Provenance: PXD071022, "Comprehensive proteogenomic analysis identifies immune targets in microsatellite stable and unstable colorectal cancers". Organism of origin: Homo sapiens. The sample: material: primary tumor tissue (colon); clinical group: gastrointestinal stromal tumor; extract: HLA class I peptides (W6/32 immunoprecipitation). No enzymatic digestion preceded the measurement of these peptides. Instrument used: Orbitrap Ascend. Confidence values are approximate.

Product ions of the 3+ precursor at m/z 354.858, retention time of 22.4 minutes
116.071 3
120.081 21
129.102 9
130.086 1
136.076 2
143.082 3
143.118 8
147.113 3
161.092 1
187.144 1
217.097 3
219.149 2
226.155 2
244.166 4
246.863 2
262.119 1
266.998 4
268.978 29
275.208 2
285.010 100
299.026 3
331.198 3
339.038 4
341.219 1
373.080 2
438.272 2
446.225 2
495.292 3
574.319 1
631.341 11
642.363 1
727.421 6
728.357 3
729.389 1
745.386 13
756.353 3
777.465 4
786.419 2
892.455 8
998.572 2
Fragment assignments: 147.113 (y1), 244.166 (y2), 331.198 (y3), 446.225 (y4), 574.319 (y5), 631.341 (y6), 745.386 (y7), 892.455 (y8), 129.102 (y1-H2O), 130.086 (y1-NH3), 226.155 (y2-H2O), 728.357 (y7-NH3), 143.118 (a2), 120.081 (imm F)
Shortlist:
1. AVFNGKDSPK | 99%
Formula: C47H75N13O15
Cleavages seen: 8 of 9
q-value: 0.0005
From protein: Protein GREB1 (GREB1, Q4ZG55)
Taxon: Homo sapiens
Precursor neutral mass: 1061.552 Da
Order not shown by the fragments: A1-V2
Likely interfering peptide: STSGSFGYKK (3+, m/z 354.51): 275.208 (y2), 438.272 (y3), 495.292 (y4), 642.363 (y5), 729.389 (y6), 786.419 (y7)